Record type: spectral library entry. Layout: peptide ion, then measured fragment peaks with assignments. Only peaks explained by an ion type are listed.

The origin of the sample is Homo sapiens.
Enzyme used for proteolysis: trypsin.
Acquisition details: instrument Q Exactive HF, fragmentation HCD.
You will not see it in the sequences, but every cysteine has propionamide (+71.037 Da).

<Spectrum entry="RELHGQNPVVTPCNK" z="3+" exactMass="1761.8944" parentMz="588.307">
<peak_mz>129.10 130.09 158.09 169.13 186.09 197.13 201.12 244.11 261.16 268.65 272.11 297.16 311.17 361.19 371.24 386.15 397.25 399.23 409.70 418.21 435.20 458.23 464.75 466.74 507.76 515.23 516.28 532.25 536.29 565.81 582.63 582.97 593.31 607.33 607.82 633.30 714.36 721.37 732.37 739.39 807.42 818.40 831.44 835.42 928.50</peak_mz>
<relInt>38 14 5 22 6 11 6 5 17 12 10 10 5 32 5 6 6 14 21 96 7 11 13 72 13 11 24 100 28 7 7 12 28 7 6 48 7 18 79 6 15 12 18 62 44</relInt>
<ion>"y1-H2O" "y1-NH3" "GQ-CO internal" "PV-CO internal" "GQ internal" "PV internal" "VT internal" "PC-CO internal" "y2" "b4++" "PC internal" "b5++" "NPV internal" "b6++" "a3" "PCN internal" "PVVT internal" "b3" "b7-NH3++" "b7++" "y3" "b8-NH3++" "y8++" "b8++" "b9-NH3++" "y4-NH3" "b9++" "y4" "b4" "b10++" "p-NH3+++" "p-NH3+++ isotope" "b5" "b11-H2O++" "b11-NH3++" "y5" "y6-H2O" "b6" "y6" "y13++" "a7" "b7-NH3" "y7" "b7" "y8"</ion>
</Spectrum>
Assignment confidence: 99%

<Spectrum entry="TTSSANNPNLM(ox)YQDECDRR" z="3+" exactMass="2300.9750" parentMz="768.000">
<peak_mz>159.08 166.11 171.08 175.07 175.11 175.12 185.09 189.09 203.10 272.12 313.21 331.22 359.16 360.15 375.17 430.19 578.24 620.28 651.76 676.30 708.30 731.33 732.32 749.34 756.33 765.32 773.34 781.86 804.85 805.34 813.85 838.87 847.33 862.37 862.87 870.87 871.38 887.39 895.90 919.38 927.90 928.40 931.42 954.90 963.42 974.93 992.42 997.94 998.42 1006.94 1007.43 1018.45 1041.45 1041.94 1050.45 1050.95</peak_mz>
<relInt>5 6 6 4 42 14 26 3 32 16 3 25 6 5 4 3 5 3 5 4 4 4 7 16 6 5 7 54 4 11 87 16 5 4 6 21 25 5 34 9 31 47 17 6 21 28 4 3 8 27 41 87 6 18 63 100</relInt>
<ion>"SA internal" "y2++" "TS-H2O internal" "SS internal" "a2" "y1" "b2-H2O" "TS internal" "b2" "b3-H2O" "y2-H2O" "y2" "b4-H2O" "SSAN internal" "y5++" "b5-H2O" "y8++" "y4" "y9++" "b7" "y10++" "y5-H2O" "y5-NH3" "y5" "y11-H2O++" "y11++" "b8" "y12-CH4SO++" "y12-H2O++" "y12-NH3++" "y12++" "y13-CH4SO++" "y6-NH3" "y13-NH3++" "y13-NH3++ isotope" "y13++" "y13++ isotope" "b9" "y14-CH4SO++" "y14-NH3++" "y14++" "y14++ isotope" "y15-CH4SO++" "y15-NH3++" "y15++" "y16-CH4SO++" "y7" "y16-H2O++" "y16-NH3++" "y16++" "y16++ isotope" "y17-CH4SO++" "y17-H2O++" "y17-NH3++" "y17++" "y17++ isotope"</ion>
</Spectrum>
Assignment confidence: 99%